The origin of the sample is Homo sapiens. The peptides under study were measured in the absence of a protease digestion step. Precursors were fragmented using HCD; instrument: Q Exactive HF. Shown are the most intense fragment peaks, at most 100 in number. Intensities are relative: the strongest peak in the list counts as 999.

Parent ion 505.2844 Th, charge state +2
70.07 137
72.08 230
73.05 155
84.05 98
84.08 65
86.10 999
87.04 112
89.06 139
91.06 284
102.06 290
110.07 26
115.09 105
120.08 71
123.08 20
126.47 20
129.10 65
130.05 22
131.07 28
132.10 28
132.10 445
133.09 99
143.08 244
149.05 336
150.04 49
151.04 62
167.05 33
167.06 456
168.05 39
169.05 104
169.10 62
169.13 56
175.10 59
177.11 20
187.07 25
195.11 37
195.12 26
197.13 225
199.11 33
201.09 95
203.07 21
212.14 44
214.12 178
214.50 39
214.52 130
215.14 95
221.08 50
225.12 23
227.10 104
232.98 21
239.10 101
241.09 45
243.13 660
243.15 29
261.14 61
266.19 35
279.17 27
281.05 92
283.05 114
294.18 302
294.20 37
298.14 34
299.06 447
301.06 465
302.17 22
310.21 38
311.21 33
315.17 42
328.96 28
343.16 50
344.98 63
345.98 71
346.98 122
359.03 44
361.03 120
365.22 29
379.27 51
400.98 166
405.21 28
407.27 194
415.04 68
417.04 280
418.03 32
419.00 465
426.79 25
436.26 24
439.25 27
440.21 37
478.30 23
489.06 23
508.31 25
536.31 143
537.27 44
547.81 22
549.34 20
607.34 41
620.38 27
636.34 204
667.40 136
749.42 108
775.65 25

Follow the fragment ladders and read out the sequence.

The precursor ion at m/z 505.2844 carries charge 2+, so its neutral mass is 1008.554 Da.

From a start of water plus a proton (19.018), the y ions read from the C-terminal end:
y1 132.10: +113.08 = L/I
y2 261.14: +129.04 = E
y? 667.40: +406.26 = an unread stretch
MH+ exceeds the last y ion by 342.16, corresponding to perhaps R + W (order unknown)

b series, reading in from the N-terminus, initial value a proton (1.007):
b2 143.08: +142.07 = possibly A + A
b3 214.12: +71.04 = A
b4 343.16: +129.04 = E
b5 440.21: +97.05 = P
b6 537.27: +97.06 = P
b7 636.34: +99.07 = V
b8 749.42: +113.08 = L/I
Mass difference, last b ion to MH+ minus H2O: 242.13 = perhaps E + L/I, or K + N (order unknown)

Sequence with mass gaps: <gap 142.07>AEPPVLEL. Mass does not tell L from I, so L stands for either.

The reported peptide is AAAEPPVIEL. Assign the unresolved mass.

142.07: AA, 142.074 by calculation
Its calculated mass is 1008.549 Da, and the precursor gives 1008.554.

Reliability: confident
Fragment matches:
86.10: L/I immonium
243.13: y2-H2O
132.10: y1
294.18: int. PPV
102.06: E immonium
143.08: b2
72.08: V immonium
636.34: b7
407.27: int. PPVI
214.12: b3
536.31: int. PPVIE
70.07: P immonium
667.40: y6
749.42: b8
115.09: a2
84.05: E-H2O immonium
261.14: y2
343.16: b4
537.27: b6
315.17: a4
310.21: int. PVI
440.21: b5
298.14: int. AEP
439.25: int. PVIE